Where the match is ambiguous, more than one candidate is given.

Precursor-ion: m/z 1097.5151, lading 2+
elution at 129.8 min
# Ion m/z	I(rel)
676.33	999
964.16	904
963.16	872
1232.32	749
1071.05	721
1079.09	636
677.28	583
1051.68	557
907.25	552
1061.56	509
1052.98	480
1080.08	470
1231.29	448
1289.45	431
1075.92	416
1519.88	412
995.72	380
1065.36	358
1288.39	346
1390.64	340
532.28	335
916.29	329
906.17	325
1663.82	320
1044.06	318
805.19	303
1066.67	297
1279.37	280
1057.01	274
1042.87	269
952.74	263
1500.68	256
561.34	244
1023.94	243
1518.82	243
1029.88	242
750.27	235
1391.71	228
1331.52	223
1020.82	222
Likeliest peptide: [TMT6plex]-SLMDETPLDVC[Carbamidomethyl]GDEEVR
Probability: 0.90
Calculated mass: 2193.0132 Da
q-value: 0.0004
Source protein: Protein phosphatase 1 regulatory subunit 16A (PPP1R16A, Q96I34)
Organism: Homo sapiens
Observed mass: 2193.016 Da
Order taken from the database: S1-M3, P7-D9, V10-D13, E14-R17
Ions assigned: b4 (676.33), y8 (963.16), b4 13C (677.28), b9 (1231.29), y11 (1288.39), y4 (532.28), b6 (906.17), b5 (805.19), b3 (561.34)

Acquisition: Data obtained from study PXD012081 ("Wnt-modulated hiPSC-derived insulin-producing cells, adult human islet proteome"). Material from Homo sapiens was analysed. Experimental condition: run type: fraction series; material: hiPSC-derived pancreatic endocrine cells and adult pancreatic islets (mixed in TMT pool); extract: basic pH reversed-phase peptide fraction. Peptides were generated by digestion with trypsin. Data were collected with CID fragmentation on Orbitrap Fusion. MS2 resolution: low (0.5 m/z tolerance).